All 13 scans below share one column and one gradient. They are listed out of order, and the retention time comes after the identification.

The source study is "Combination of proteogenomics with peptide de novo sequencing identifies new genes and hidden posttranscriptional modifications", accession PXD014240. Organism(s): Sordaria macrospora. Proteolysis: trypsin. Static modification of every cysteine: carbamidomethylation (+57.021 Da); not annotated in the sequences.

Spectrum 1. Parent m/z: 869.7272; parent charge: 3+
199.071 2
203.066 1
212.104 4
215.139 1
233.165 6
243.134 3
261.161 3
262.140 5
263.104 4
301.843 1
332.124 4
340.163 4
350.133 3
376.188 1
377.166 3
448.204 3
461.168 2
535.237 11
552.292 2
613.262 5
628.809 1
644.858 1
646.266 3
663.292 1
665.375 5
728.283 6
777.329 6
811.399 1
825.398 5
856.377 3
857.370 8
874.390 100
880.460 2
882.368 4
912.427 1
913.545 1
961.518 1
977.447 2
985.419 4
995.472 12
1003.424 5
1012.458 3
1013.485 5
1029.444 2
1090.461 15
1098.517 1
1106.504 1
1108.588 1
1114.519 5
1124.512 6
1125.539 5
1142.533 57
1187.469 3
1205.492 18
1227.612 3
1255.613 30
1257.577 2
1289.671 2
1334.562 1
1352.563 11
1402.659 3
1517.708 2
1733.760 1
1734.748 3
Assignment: IFGPHLCSTEIFDSEPNQSADDK (99%)
Annotated peaks:
199.071 2 n/a
203.066 1 internal DS
212.104 4 internal PN
215.139 1 internal EI-CO
233.165 6 a2
243.134 3 internal EI
261.161 3 b2
262.140 5 y2
263.104 4 internal FD
301.843 1 n/a
332.124 4 internal FDS-H2O
340.163 4 internal PNQ
350.133 3 internal FDS
376.188 1 internal IFD
377.166 3 y3
448.204 3 y4
461.168 2 n/a
535.237 11 y5
552.292 2 b5
613.262 5 n/a
628.809 1 n/a
644.858 1 n/a
646.266 3 y6-NH3
663.292 1 y6
665.375 5 b6
728.283 6 n/a
777.329 6 y7
811.399 1 n/a
825.398 5 b7
856.377 3 y8-H2O
857.370 8 y8-NH3
874.390 100 y8
880.460 2 n/a
882.368 4 n/a
912.427 1 b8
913.545 1 n/a
961.518 1 n/a
977.447 2 n/a
985.419 4 y9-H2O
995.472 12 b9-H2O
1003.424 5 y9
1012.458 3 n/a
1013.485 5 b9
1029.444 2 n/a
1090.461 15 y10
1098.517 1 n/a
1106.504 1 n/a
1108.588 1 n/a
1114.519 5 n/a
1124.512 6 b10-H2O
1125.539 5 n/a
1142.533 57 b10
1187.469 3 y11-H2O
1205.492 18 y11
1227.612 3 a11
1255.613 30 b11
1257.577 2 n/a
1289.671 2 n/a
1334.562 1 y12-H2O
1352.563 11 y12
1402.659 3 b12
1517.708 2 b13
1733.760 1 b15
1734.748 3 n/a
Elution time: 58.1 minutes

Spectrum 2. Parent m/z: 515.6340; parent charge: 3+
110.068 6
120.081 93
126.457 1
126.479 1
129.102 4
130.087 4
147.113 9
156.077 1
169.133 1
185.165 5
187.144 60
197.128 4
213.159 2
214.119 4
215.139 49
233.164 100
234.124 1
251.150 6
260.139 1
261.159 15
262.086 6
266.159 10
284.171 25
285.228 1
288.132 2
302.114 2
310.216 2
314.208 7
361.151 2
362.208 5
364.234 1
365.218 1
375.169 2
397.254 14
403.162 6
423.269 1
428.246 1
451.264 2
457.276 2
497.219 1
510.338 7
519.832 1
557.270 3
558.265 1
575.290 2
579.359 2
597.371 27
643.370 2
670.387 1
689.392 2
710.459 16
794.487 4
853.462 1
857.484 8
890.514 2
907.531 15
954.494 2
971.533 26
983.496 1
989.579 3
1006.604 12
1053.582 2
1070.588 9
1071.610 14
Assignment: FITLVNM(ox)LSILHK (99%)
Annotated peaks:
110.068 6 n/a
120.081 93 Imm-F
126.457 1 n/a
126.479 1 n/a
129.102 4 y1-H2O
130.087 4 y1-NH3
147.113 9 y1
156.077 1 n/a
169.133 1 n/a
185.165 5 internal LV-CO
187.144 60 internal IT-CO
197.128 4 internal IT-H2O
213.159 2 internal LV
214.119 4 internal VN
215.139 49 internal IT
233.164 100 a2
234.124 1 n/a
251.150 6 internal LH
260.139 1 n/a
261.159 15 b2
262.086 6 internal NM(ox)
266.159 10 y2-H2O
284.171 25 y2
285.228 1 n/a
288.132 2 n/a
302.114 2 n/a
310.216 2 n/a
314.208 7 internal TLV
361.151 2 internal VNM(ox)
362.208 5 b3
364.234 1 internal ILH
365.218 1 n/a
375.169 2 internal NM(ox)L
397.254 14 y3
403.162 6 n/a
423.269 1 n/a
428.246 1 internal TLVN
451.264 2 internal SILH
457.276 2 b4-H2O
497.219 1 n/a
510.338 7 y4
519.832 1 n/a
557.270 3 n/a
558.265 1 n/a
575.290 2 n/a
579.359 2 y5-H2O
597.371 27 y5
643.370 2 n/a
670.387 1 b6-H2O
689.392 2 n/a
710.459 16 y6
794.487 4 n/a
853.462 1 n/a
857.484 8 y7
890.514 2 n/a
907.531 15 y8-CH4SO
954.494 2 n/a
971.533 26 y8
983.496 1 n/a
989.579 3 n/a
1006.604 12 y9-CH4SO
1053.582 2 y9-NH3
1070.588 9 y9
1071.610 14 n/a
Elution time: 70.0 minutes

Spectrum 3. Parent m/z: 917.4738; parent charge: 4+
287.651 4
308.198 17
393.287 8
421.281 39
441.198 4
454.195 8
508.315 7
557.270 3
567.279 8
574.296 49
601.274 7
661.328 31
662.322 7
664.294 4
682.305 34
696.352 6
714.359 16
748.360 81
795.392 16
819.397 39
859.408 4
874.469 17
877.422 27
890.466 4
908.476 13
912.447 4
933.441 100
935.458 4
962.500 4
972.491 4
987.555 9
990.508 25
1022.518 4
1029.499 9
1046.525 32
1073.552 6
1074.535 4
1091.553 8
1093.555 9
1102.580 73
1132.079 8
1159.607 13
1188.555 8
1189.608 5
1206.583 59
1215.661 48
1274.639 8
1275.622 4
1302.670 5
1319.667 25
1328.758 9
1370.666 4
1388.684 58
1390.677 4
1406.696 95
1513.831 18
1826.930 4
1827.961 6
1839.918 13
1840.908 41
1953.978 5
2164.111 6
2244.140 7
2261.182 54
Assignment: YAQHTLYLTDLSPPIIPSGPDLDLINASSPTSNR (99%)
Annotated peaks:
287.651 4 y5++
308.198 17 internal PPI
393.287 8 n/a
421.281 39 internal PPII
441.198 4 internal PDLD
454.195 8 internal PSGPD
508.315 7 internal PIIPS
557.270 3 y5-NH3
567.279 8 internal PSGPDL
574.296 49 y5
601.274 7 b5
661.328 31 y6
662.322 7 n/a
664.294 4 n/a
682.305 34 n/a
696.352 6 b6-H2O
714.359 16 b6
748.360 81 y7
795.392 16 n/a
819.397 39 y8
859.408 4 b7-H2O
874.469 17 n/a
877.422 27 b7
890.466 4 n/a
908.476 13 n/a
912.447 4 y18-NH3++
933.441 100 y9
935.458 4 n/a
962.500 4 n/a
972.491 4 b8-H2O
987.555 9 n/a
990.508 25 b8
1022.518 4 n/a
1029.499 9 y10-NH3
1046.525 32 y10
1073.552 6 b9-H2O
1074.535 4 b9-NH3
1091.553 8 b9
1093.555 9 n/a
1102.580 73 n/a
1132.079 8 b21-NH3++
1159.607 13 y11
1188.555 8 n/a
1189.608 5 n/a
1206.583 59 b10
1215.661 48 n/a
1274.639 8 y12
1275.622 4 n/a
1302.670 5 b24-NH3++
1319.667 25 b11
1328.758 9 n/a
1370.666 4 n/a
1388.684 58 b12-H2O
1390.677 4 n/a
1406.696 95 b12
1513.831 18 n/a
1826.930 4 n/a
1827.961 6 n/a
1839.918 13 n/a
1840.908 41 y18
1953.978 5 y19
2164.111 6 y21
2244.140 7 y22-NH3
2261.182 54 y22
Elution time: 93.2 minutes

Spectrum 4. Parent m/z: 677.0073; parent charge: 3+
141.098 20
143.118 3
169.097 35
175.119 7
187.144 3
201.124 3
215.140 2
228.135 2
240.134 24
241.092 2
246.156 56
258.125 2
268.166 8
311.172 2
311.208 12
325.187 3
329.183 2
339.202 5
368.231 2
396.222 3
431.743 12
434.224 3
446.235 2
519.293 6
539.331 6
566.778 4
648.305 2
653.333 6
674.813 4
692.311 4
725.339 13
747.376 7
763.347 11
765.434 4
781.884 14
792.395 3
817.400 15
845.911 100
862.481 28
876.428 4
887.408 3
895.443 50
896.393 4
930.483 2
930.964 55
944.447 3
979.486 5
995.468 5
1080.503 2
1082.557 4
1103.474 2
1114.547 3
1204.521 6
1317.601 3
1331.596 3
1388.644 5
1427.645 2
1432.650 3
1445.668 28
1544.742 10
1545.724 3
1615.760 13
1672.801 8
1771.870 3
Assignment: APAVGALTSENRDVWTDAR (99%)
Annotated peaks:
141.098 20 n/a
143.118 3 n/a
169.097 35 b2
175.119 7 y1
187.144 3 internal LT-CO
201.124 3 n/a
215.140 2 internal LT
228.135 2 internal AVG
240.134 24 b3
241.092 2 n/a
246.156 56 y2
258.125 2 n/a
268.166 8 internal PAV
311.172 2 n/a
311.208 12 a4
325.187 3 internal PAVG
329.183 2 n/a
339.202 5 b4
368.231 2 a5
396.222 3 b5
431.743 12 n/a
434.224 3 n/a
446.235 2 n/a
519.293 6 n/a
539.331 6 n/a
566.778 4 y9++
648.305 2 y5
653.333 6 y18+++
674.813 4 y11++
692.311 4 n/a
725.339 13 y12++
747.376 7 y6
763.347 11 n/a
765.434 4 n/a
781.884 14 y13++
792.395 3 n/a
817.400 15 y14++
845.911 100 y15++
862.481 28 n/a
876.428 4 n/a
887.408 3 n/a
895.443 50 y16++
896.393 4 n/a
930.483 2 n/a
930.964 55 y17++
944.447 3 n/a
979.486 5 y18++
995.468 5 n/a
1080.503 2 n/a
1082.557 4 n/a
1103.474 2 n/a
1114.547 3 y9-H2O
1204.521 6 n/a
1317.601 3 n/a
1331.596 3 y11-NH3
1388.644 5 n/a
1427.645 2 n/a
1432.650 3 y12-NH3
1445.668 28 n/a
1544.742 10 y13-H2O
1545.724 3 y13-NH3
1615.760 13 n/a
1672.801 8 y15-H2O
1771.870 3 y16-H2O
Probably mixed in: SAIGYPPEPPAVR/2 at m/z 677.36, with b4 329.18, y5 539.33, y8 862.48, y10 1082.56
Elution time: 44.9 minutes

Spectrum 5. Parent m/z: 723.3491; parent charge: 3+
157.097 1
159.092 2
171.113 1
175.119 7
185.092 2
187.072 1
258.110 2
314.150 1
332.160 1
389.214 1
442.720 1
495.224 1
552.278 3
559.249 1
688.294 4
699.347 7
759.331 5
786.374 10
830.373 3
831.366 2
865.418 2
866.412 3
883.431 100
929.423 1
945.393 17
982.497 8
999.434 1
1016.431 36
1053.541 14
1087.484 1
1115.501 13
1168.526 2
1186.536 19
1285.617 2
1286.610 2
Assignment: KEDWEAADAVAVPSFYVDR (99%)
Annotated peaks:
157.097 1 internal PS-CO
159.092 2 Imm-W
171.113 1 internal AV
175.119 7 y1
185.092 2 internal PS
187.072 1 internal AD
258.110 2 internal AAD
314.150 1 internal PSF-H2O
332.160 1 internal PSF
389.214 1 y3
442.720 1 n/a
495.224 1 internal PSFY
552.278 3 y4
559.249 1 b4
688.294 4 b5
699.347 7 y5
759.331 5 b6
786.374 10 y6
830.373 3 b7
831.366 2 n/a
865.418 2 y7-H2O
866.412 3 y7-NH3
883.431 100 y7
929.423 1 n/a
945.393 17 b8
982.497 8 y8
999.434 1 n/a
1016.431 36 b9
1053.541 14 y9
1087.484 1 n/a
1115.501 13 b10
1168.526 2 b11-H2O
1186.536 19 b11
1285.617 2 b12
1286.610 2 b12 iso1
Elution time: 67.3 minutes

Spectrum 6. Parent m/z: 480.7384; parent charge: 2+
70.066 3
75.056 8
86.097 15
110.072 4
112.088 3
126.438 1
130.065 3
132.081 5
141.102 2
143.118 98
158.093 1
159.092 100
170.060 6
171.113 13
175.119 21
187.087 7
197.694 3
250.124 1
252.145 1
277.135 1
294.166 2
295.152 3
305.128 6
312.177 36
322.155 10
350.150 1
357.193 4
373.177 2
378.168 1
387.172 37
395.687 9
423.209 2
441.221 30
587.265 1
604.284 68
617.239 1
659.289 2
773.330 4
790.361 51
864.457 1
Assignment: GIWYEHR (99%)
Annotated peaks:
70.066 3 n/a
75.056 8 n/a
86.097 15 Imm-L/I
110.072 4 Imm-H
112.088 3 Imm-R-NH3
126.438 1 n/a
130.065 3 n/a
132.081 5 n/a
141.102 2 n/a
143.118 98 a2
158.093 1 y1-NH3
159.092 100 Imm-W
170.060 6 n/a
171.113 13 b2
175.119 21 y1
187.087 7 n/a
197.694 3 n/a
250.124 1 n/a
252.145 1 n/a
277.135 1 n/a
294.166 2 y2-H2O
295.152 3 y2-NH3
305.128 6 n/a
312.177 36 y2
322.155 10 internal WY-CO
350.150 1 internal WY
357.193 4 b3
373.177 2 n/a
378.168 1 n/a
387.172 37 y5-NH3++
395.687 9 y5++
423.209 2 y3-H2O
441.221 30 y3
587.265 1 n/a
604.284 68 y4
617.239 1 n/a
659.289 2 n/a
773.330 4 y5-NH3
790.361 51 y5
864.457 1 n/a
Elution time: 15.7 minutes

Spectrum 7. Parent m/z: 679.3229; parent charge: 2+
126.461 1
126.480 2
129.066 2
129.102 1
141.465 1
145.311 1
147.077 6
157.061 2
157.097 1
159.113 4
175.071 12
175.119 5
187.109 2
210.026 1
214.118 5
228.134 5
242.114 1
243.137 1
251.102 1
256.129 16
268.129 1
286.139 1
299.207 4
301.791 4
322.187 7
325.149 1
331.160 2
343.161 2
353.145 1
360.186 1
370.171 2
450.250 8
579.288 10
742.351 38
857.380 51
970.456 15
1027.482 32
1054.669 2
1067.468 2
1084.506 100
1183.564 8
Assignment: SSVGGLDYEQFR (99%)
Annotated peaks:
126.461 1 n/a
126.480 2 n/a
129.066 2 n/a
129.102 1 internal VG-CO
141.465 1 n/a
145.311 1 n/a
147.077 6 a2
157.061 2 b2-H2O
157.097 1 internal VG
159.113 4 internal SV-CO
175.071 12 b2
175.119 5 y1
187.109 2 internal SV
210.026 1 n/a
214.118 5 internal VGG
228.134 5 internal GGL
242.114 1 n/a
243.137 1 n/a
251.102 1 n/a
256.129 16 b3-H2O
268.129 1 n/a
286.139 1 internal GLD
299.207 4 n/a
301.791 4 n/a
322.187 7 y2
325.149 1 n/a
331.160 2 b4
343.161 2 internal GGLD
353.145 1 n/a
360.186 1 n/a
370.171 2 b5-H2O
450.250 8 y3
579.288 10 y4
742.351 38 y5
857.380 51 y6
970.456 15 y7
1027.482 32 y8
1054.669 2 n/a
1067.468 2 y9-NH3
1084.506 100 y9
1183.564 8 y10
Elution time: 45.6 minutes

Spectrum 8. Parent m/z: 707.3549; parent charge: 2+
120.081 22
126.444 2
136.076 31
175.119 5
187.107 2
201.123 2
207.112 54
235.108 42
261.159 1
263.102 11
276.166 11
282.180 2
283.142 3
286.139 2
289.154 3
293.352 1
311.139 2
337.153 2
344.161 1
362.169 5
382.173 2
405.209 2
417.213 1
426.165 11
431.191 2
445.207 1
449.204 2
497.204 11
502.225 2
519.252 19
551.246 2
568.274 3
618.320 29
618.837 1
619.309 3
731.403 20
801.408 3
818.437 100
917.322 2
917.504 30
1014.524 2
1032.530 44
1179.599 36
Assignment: AYFDVSLVNETR (99%)
Annotated peaks:
120.081 22 Imm-F
126.444 2 n/a
136.076 31 Imm-Y
175.119 5 y1
187.107 2 internal VS
201.123 2 internal SL
207.112 54 a2
235.108 42 b2
261.159 1 n/a
263.102 11 internal FD
276.166 11 y2
282.180 2 n/a
283.142 3 internal YF-CO
286.139 2 n/a
289.154 3 n/a
293.352 1 n/a
311.139 2 internal YF
337.153 2 n/a
344.161 1 n/a
362.169 5 internal FDV
382.173 2 b3
405.209 2 y3
417.213 1 n/a
426.165 11 internal YFD
431.191 2 n/a
445.207 1 n/a
449.204 2 internal FDVS
497.204 11 b4
502.225 2 y4-NH3
519.252 19 y4
551.246 2 n/a
568.274 3 n/a
618.320 29 y5
618.837 1 n/a
619.309 3 n/a
731.403 20 y6
801.408 3 y7-NH3
818.437 100 y7
917.322 2 n/a
917.504 30 y8
1014.524 2 y9-H2O
1032.530 44 y9
1179.599 36 y10
Elution time: 60.5 minutes

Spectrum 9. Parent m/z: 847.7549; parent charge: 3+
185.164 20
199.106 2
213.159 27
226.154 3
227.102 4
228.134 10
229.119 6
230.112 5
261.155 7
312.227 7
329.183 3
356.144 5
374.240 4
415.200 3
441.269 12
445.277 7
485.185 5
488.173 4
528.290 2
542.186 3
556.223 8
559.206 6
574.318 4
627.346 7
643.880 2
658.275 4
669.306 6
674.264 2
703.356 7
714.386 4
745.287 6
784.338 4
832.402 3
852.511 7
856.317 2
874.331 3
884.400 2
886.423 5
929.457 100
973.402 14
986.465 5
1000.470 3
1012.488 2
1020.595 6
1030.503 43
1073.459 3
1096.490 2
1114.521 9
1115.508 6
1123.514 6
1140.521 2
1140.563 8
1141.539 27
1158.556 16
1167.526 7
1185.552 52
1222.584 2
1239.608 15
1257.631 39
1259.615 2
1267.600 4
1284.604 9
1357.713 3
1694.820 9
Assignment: LVVEWSGDGGNAVVQTPEEEALNK (99%)
Annotated peaks:
185.164 20 a2
199.106 2 internal TP
213.159 27 b2
226.154 3 n/a
227.102 4 internal PE
228.134 10 internal VQ
229.119 6 internal VE
230.112 5 internal QT
261.155 7 y2
312.227 7 b3
329.183 3 internal VQT
356.144 5 internal PEE
374.240 4 y3
415.200 3 n/a
441.269 12 b4
445.277 7 y4
485.185 5 internal PEEE
488.173 4 n/a
528.290 2 n/a
542.186 3 n/a
556.223 8 internal PEEEA
559.206 6 n/a
574.318 4 y5
627.346 7 b5
643.880 2 n/a
658.275 4 n/a
669.306 6 internal PEEEAL
674.264 2 n/a
703.356 7 y6
714.386 4 b6
745.287 6 n/a
784.338 4 n/a
832.402 3 y7
852.511 7 n/a
856.317 2 n/a
874.331 3 n/a
884.400 2 n/a
886.423 5 b8
929.457 100 y8
973.402 14 n/a
986.465 5 n/a
1000.470 3 b10
1012.488 2 y9-H2O
1020.595 6 n/a
1030.503 43 y9
1073.459 3 n/a
1096.490 2 b11-H2O
1114.521 9 b11
1115.508 6 y21++
1123.514 6 n/a
1140.521 2 n/a
1140.563 8 y10-H2O
1141.539 27 y10-NH3
1158.556 16 y10
1167.526 7 b12-H2O
1185.552 52 b12
1222.584 2 n/a
1239.608 15 y11-H2O
1257.631 39 y11
1259.615 2 n/a
1267.600 4 b13-NH3
1284.604 9 b13
1357.713 3 n/a
1694.820 9 n/a
Elution time: 67.1 minutes

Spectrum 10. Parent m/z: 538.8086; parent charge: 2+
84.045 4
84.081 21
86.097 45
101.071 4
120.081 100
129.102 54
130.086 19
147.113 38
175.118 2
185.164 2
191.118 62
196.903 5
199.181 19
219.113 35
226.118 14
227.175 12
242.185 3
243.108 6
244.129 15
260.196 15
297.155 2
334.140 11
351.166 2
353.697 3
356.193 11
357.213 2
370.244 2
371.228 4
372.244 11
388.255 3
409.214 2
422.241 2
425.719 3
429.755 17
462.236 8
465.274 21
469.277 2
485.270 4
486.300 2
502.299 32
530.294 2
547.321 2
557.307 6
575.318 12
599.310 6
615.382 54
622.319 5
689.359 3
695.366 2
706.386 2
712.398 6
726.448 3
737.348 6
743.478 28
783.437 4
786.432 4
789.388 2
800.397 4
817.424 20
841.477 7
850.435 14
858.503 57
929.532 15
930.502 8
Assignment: FADKINQLK (99%)
Annotated peaks:
84.045 4 Imm-Q-NH3
84.081 21 Imm-K-NH3
86.097 45 Imm-L/I
101.071 4 Imm-Q
120.081 100 Imm-F
129.102 54 y1-H2O
130.086 19 y1-NH3
147.113 38 y1
175.118 2 n/a
185.164 2 n/a
191.118 62 a2
196.903 5 n/a
199.181 19 n/a
219.113 35 b2
226.118 14 n/a
227.175 12 n/a
242.185 3 y2-H2O
243.108 6 internal NQ
244.129 15 internal DK
260.196 15 y2
297.155 2 n/a
334.140 11 b3
351.166 2 n/a
353.697 3 n/a
356.193 11 internal INQ
357.213 2 internal DKI
370.244 2 y3-H2O
371.228 4 y3-NH3
372.244 11 y6++
388.255 3 y3
409.214 2 b7++
422.241 2 n/a
425.719 3 n/a
429.755 17 y7++
462.236 8 b4
465.274 21 y8++
469.277 2 internal INQL
485.270 4 y4-NH3
486.300 2 n/a
502.299 32 y4
530.294 2 parent-NH3++
547.321 2 a5
557.307 6 b5-H2O
575.318 12 b5
599.310 6 n/a
615.382 54 y5
622.319 5 n/a
689.359 3 b6
695.366 2 n/a
706.386 2 n/a
712.398 6 n/a
726.448 3 y6-NH3
737.348 6 n/a
743.478 28 y6
783.437 4 n/a
786.432 4 n/a
789.388 2 n/a
800.397 4 b7-NH3
817.424 20 b7
841.477 7 y7-NH3
850.435 14 n/a
858.503 57 y7
929.532 15 y8
930.502 8 b8
Elution time: 18.9 minutes

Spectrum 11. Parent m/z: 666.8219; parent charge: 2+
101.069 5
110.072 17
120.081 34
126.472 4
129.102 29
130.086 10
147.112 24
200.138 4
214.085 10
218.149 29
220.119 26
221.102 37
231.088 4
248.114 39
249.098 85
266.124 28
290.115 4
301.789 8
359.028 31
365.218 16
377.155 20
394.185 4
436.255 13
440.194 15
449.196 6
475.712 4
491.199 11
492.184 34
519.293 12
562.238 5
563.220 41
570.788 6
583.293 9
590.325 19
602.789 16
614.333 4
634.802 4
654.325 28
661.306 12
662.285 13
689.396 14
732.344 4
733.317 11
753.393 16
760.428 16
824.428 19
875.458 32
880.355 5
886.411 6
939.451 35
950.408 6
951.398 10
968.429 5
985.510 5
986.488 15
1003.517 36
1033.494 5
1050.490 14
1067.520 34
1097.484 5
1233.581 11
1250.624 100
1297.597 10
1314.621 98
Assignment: QHQDAVAM(ox)AFAK (99%)
Annotated peaks:
101.069 5 a1
110.072 17 Imm-H
120.081 34 Imm-F
126.472 4 n/a
129.102 29 y1-H2O
130.086 10 y1-NH3
147.112 24 y1
200.138 4 y2-H2O
214.085 10 n/a
218.149 29 y2
220.119 26 n/a
221.102 37 n/a
231.088 4 n/a
248.114 39 b2-H2O
249.098 85 b2-NH3
266.124 28 b2
290.115 4 internal AM(ox)A
301.789 8 n/a
359.028 31 n/a
365.218 16 y3
377.155 20 b3-NH3
394.185 4 b3
436.255 13 y4
440.194 15 b8-H2O++
449.196 6 b8++
475.712 4 b9-H2O++
491.199 11 b4-H2O
492.184 34 b4-NH3
519.293 12 y5-CH4SO
562.238 5 b5-H2O
563.220 41 b5-NH3
570.788 6 y11-CH4SO++
583.293 9 y5
590.325 19 y6-CH4SO
602.789 16 y11++
614.333 4 n/a
634.802 4 n/a
654.325 28 y6
661.306 12 b6-H2O
662.285 13 b6-NH3
689.396 14 y7-CH4SO
732.344 4 b7-H2O
733.317 11 b7-NH3
753.393 16 y7
760.428 16 y8-CH4SO
824.428 19 y8
875.458 32 y9-CH4SO
880.355 5 b8-NH3
886.411 6 n/a
939.451 35 y9
950.408 6 b9-H2O
951.398 10 b9-NH3
968.429 5 b9
985.510 5 n/a
986.488 15 n/a
1003.517 36 y10-CH4SO
1033.494 5 n/a
1050.490 14 y10-NH3
1067.520 34 y10
1097.484 5 b10-H2O
1233.581 11 n/a
1250.624 100 n/a
1297.597 10 n/a
1314.621 98 n/a
Elution time: 16.0 minutes

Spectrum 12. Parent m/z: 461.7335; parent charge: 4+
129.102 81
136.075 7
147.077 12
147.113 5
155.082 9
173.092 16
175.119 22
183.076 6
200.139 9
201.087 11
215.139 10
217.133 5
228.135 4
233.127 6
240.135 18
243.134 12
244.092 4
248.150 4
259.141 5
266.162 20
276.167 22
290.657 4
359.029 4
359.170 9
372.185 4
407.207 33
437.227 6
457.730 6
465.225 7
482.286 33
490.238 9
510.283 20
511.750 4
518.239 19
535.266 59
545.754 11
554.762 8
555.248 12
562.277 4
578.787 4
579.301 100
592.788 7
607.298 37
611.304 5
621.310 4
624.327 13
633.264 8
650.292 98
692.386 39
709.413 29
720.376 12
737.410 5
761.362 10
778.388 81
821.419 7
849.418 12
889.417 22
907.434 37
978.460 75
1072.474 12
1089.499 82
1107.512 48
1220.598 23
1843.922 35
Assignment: HKPFNLEAEKDQMTR (99%)
Annotated peaks:
129.102 81 n/a
136.075 7 n/a
147.077 12 n/a
147.113 5 n/a
155.082 9 n/a
173.092 16 internal EA-CO
175.119 22 y1
183.076 6 internal EA-H2O
200.139 9 internal NL-CO
201.087 11 internal EA
215.139 10 internal LE-CO
217.133 5 n/a
228.135 4 internal NL
233.127 6 n/a
240.135 18 n/a
243.134 12 internal LE
244.092 4 internal DQ
248.150 4 b2-H2O
259.141 5 y2-NH3
266.162 20 b2
276.167 22 y2
290.657 4 n/a
359.029 4 n/a
359.170 9 internal PFN
372.185 4 internal KDQ
407.207 33 y3
437.227 6 b11+++
457.730 6 n/a
465.225 7 n/a
482.286 33 a4
490.238 9 n/a
510.283 20 b4
511.750 4 n/a
518.239 19 y4-NH3
535.266 59 y4
545.754 11 n/a
554.762 8 n/a
555.248 12 n/a
562.277 4 n/a
578.787 4 n/a
579.301 100 n/a
592.788 7 n/a
607.298 37 b5-NH3
611.304 5 n/a
621.310 4 n/a
624.327 13 b5
633.264 8 y5-NH3
650.292 98 y5
692.386 39 n/a
709.413 29 a6
720.376 12 b6-NH3
737.410 5 b6
761.362 10 y6-NH3
778.388 81 y6
821.419 7 n/a
849.418 12 b7-NH3
889.417 22 y7-H2O
907.434 37 y7
978.460 75 y8
1072.474 12 n/a
1089.499 82 y9-H2O
1107.512 48 y9
1220.598 23 y10
1843.922 35 parent
Elution time: 17.7 minutes

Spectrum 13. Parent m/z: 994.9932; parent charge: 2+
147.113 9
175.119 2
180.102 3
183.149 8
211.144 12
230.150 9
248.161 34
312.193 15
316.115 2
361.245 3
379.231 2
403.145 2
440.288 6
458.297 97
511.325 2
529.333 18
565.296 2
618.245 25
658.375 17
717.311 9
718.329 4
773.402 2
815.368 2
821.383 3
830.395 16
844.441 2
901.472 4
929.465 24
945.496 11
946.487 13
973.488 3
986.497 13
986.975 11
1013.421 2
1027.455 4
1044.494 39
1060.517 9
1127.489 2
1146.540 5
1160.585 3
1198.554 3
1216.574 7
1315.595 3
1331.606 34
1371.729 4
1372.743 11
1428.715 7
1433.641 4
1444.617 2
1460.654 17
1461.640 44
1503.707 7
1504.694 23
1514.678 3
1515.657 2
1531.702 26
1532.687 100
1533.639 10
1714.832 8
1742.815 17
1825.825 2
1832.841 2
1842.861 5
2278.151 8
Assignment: RWCDVLVDTADEAPLTK (99%)
Annotated peaks:
147.113 9 y1
175.119 2 n/a
180.102 3 n/a
183.149 8 internal PL-CO
211.144 12 internal PL
230.150 9 y2-H2O
248.161 34 y2
312.193 15 internal PLT
316.115 2 internal ADE
361.245 3 y3
379.231 2 n/a
403.145 2 internal DTAD
440.288 6 y4-H2O
458.297 97 y4
511.325 2 y5-H2O
529.333 18 y5
565.296 2 n/a
618.245 25 b4
658.375 17 y6
717.311 9 b5
718.329 4 n/a
773.402 2 y7
815.368 2 n/a
821.383 3 n/a
830.395 16 b6
844.441 2 y8
901.472 4 a7
929.465 24 b7
945.496 11 y9
946.487 13 n/a
973.488 3 n/a
986.497 13 n/a
986.975 11 n/a
1013.421 2 n/a
1027.455 4 b8-NH3
1044.494 39 b8
1060.517 9 y10
1127.489 2 n/a
1146.540 5 n/a
1160.585 3 n/a
1198.554 3 b10-H2O
1216.574 7 b10
1315.595 3 n/a
1331.606 34 b11
1371.729 4 y13
1372.743 11 n/a
1428.715 7 n/a
1433.641 4 n/a
1444.617 2 n/a
1460.654 17 b12
1461.640 44 n/a
1503.707 7 n/a
1504.694 23 n/a
1514.678 3 b13-NH3
1515.657 2 n/a
1531.702 26 b13
1532.687 100 n/a
1533.639 10 n/a
1714.832 8 n/a
1742.815 17 n/a
1825.825 2 b16-NH3
1832.841 2 n/a
1842.861 5 b16
2278.151 8 n/a
Elution time: 59.7 minutes